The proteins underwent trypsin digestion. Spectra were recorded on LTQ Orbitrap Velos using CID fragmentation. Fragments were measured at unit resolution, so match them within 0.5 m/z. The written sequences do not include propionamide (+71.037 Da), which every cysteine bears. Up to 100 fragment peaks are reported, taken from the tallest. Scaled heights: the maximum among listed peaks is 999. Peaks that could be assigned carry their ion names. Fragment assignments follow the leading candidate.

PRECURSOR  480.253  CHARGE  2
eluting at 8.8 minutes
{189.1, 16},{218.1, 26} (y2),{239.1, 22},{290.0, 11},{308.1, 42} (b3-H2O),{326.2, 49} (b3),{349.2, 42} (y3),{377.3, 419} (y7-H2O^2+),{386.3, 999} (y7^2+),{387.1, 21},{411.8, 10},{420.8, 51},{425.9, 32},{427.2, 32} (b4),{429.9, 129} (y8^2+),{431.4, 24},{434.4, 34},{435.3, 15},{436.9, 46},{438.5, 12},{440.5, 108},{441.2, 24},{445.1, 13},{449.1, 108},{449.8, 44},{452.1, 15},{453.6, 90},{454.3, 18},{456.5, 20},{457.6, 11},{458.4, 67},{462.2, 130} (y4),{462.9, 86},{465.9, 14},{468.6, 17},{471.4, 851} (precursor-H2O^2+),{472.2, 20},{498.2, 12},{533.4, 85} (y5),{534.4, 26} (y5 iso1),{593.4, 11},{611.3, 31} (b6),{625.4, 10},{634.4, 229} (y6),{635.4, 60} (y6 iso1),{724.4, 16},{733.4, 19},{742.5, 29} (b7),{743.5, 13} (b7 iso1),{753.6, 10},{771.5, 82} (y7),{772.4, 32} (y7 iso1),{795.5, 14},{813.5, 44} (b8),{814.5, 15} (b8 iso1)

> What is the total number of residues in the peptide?
9 residues long.

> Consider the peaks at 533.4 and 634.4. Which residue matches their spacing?
Difference 101.0, in line with threonine (T) (residue mass 101.0).

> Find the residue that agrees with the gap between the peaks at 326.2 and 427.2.
Peak-to-peak difference 101.0; matches threonine (T), residue mass 101.0.

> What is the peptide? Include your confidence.
TSHTAIMAK (almost certain, 99%)

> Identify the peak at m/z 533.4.
m/z 533.4, ion y5, the last 5 residues (AIMAK), charge 1+.

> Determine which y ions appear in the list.
y2, y3, y4, y5, y6, y7 and y8.